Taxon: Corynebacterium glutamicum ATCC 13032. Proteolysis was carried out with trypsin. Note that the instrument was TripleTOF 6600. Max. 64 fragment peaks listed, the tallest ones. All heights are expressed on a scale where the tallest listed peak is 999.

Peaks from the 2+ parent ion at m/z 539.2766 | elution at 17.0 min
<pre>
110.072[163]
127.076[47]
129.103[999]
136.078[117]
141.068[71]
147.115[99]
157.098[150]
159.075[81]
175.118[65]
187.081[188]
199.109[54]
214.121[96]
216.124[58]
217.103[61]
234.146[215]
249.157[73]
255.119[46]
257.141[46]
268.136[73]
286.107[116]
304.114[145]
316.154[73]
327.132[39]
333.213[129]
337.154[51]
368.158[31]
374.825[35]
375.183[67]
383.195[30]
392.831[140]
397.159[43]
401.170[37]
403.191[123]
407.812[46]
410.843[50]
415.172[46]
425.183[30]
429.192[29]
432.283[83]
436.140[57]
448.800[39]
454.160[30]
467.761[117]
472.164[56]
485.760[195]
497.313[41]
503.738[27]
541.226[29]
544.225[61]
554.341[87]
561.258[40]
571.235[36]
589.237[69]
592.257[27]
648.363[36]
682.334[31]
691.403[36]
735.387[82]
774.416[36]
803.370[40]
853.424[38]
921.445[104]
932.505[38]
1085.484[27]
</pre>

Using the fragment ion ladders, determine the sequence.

Precursor record: m/z 539.2766 | charge 2+ | neutral mass 1076.539 Da.

We read the y series from the C-terminus, starting from water plus a proton (19.018):
y1 147.115: +128.097 = K
y2 234.146: +87.031 = S
y3 333.213: +99.067 = V
y4 432.283: +99.070 = V
y6 648.363: +216.080 = possibly C + L/I, or D + T, or E + S (order not shown)
y7 735.387: +87.024 = S
y9 921.445: +186.058 = possibly A + D, or E + G (order not shown)
The whole peptide (MH+) lies 156.10 above the last y ion, matching possibly R, or G + V (order not shown)

b ions read from the N-terminal end; the starting point is a proton (1.007):
b 157.098: +156.091 = possibly R, or G + V (order not shown)
b 214.121: +57.023 = G

From b 214.121, y 735.387 and the neutral mass: 129.05 = E

Result: [gap 156.091]GES[gap 216.080]VVSK, incomplete where a mass is shown.

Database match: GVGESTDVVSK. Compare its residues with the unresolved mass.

156.091 Da is GV, whose residues add up to 156.090.
216.080 Da is TD, whose residues add up to 216.075.
Whole peptide: calculated 1076.535 Da, measured 1076.539.

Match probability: 99%
Ion assignments:
mz,ion
129.103,a2
147.115,y1
157.098,b2
214.121,b3
234.146,y2
286.107,int(STD-H2O)
304.114,int(STD)
316.154,int(TDV)
333.213,y3
432.283,y4
648.363,y6
735.387,y7
921.445,y9